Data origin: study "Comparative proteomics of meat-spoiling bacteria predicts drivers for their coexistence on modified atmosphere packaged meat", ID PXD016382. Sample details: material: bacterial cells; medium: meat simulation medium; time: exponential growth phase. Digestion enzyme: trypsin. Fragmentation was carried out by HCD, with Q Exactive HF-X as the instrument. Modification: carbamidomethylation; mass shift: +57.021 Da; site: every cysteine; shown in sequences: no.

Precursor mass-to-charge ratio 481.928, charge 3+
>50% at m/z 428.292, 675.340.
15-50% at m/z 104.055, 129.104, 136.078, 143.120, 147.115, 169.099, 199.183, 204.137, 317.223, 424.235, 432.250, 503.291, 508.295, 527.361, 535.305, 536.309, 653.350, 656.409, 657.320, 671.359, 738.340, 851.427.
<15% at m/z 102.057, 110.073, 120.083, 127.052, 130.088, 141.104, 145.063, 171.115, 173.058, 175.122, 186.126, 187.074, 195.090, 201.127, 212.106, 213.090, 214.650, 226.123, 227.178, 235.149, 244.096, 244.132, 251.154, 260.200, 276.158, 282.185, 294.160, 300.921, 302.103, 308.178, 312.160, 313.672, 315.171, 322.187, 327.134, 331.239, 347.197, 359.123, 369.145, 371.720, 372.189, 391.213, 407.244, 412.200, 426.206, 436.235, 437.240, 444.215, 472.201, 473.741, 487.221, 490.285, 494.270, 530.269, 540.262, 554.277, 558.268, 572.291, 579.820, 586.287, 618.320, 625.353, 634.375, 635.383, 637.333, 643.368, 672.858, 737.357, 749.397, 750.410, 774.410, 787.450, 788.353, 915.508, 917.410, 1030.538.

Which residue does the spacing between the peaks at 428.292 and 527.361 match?
Gap of 99.069 observed, consistent with residue mass 99.068 for valine (V).

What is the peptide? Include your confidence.
VADKN[Deamidated]GAMEVPAIK
Match confidence: 99%

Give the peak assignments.
102.057: immonium E; 104.055: immonium M; 129.104: y1-18; 130.088: y1-17; 143.120: a2; 147.115: y1; 171.115: b2; 214.650: y4(2+); 244.096: internal N[Deamidated]GA; 260.200: y2; 282.185: internal PAI; 315.171: internal ADK; 331.239: y3; 428.292: y4; 527.361: y5; 579.820: y11(2+); 586.287: b6; 637.333: y12(2+); 656.409: y6; 672.858: y13(2+); 787.450: y7; 915.508: y9; 917.410: b9; 1030.538: y10